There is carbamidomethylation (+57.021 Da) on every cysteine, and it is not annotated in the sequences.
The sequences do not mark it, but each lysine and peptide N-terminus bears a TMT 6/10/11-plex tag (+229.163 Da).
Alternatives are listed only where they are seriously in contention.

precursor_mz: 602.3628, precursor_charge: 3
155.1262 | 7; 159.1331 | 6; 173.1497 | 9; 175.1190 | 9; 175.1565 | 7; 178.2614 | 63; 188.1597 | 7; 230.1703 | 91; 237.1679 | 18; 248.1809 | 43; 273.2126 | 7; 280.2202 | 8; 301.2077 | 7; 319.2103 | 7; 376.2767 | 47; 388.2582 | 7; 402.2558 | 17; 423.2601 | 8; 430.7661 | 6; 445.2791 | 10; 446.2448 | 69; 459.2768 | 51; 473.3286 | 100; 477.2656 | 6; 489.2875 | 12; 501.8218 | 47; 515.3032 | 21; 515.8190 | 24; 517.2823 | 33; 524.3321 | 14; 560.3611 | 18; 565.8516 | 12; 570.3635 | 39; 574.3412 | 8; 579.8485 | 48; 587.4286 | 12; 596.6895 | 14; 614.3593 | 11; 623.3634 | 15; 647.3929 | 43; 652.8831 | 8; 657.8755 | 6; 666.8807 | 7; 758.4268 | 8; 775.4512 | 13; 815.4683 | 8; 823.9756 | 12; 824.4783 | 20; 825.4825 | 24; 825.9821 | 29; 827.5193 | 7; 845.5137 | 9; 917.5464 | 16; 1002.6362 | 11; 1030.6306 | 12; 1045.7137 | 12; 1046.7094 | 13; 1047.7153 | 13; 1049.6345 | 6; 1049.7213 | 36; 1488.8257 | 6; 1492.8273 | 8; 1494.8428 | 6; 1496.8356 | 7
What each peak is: y1 (376.2767); y2 (473.3286); y2^2 (237.1679); y3 (560.3611); y4 (647.3929); y5 (775.4512); b1 (587.4286); b3^2 (402.2558); b4^2 (430.7661); b5 (917.5464); b5^2 (459.2768); b6 (1030.6306); b6^2 (515.8190); b7^2 (579.8485); b8^2 (623.3634); b9^2 (666.8807); y5-NH3 (758.4268); b8-H2O^2 (614.3593); b9-H2O^2 (657.8755); a6 (1002.6362); precursor-NH3^3 (596.6895); cleaved tag (230.1703)
Matches:
1. KSEGGIQSSPK (very strong)
Modified residues: only the fixed ones
Calculated mass: 1804.0663 Da
Error: +0.2 ppm
Intensity explained: 46%
Backbone bonds with an ion: 9 of 10
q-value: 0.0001
Species: Cricetulus griseus
Observed mass: 1804.067 Da

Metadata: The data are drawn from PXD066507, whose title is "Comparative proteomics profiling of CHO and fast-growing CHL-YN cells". Sample from Cricetulus griseus. Experimental condition: tmt channels: CHO-K1-IgG cells, CHL-YN-IgG cells, lung tissue (triplicates); fraction: 24. The digest was prepared with trypsin. Which instrument and fragmentation? Orbitrap Fusion Lumos and HCD.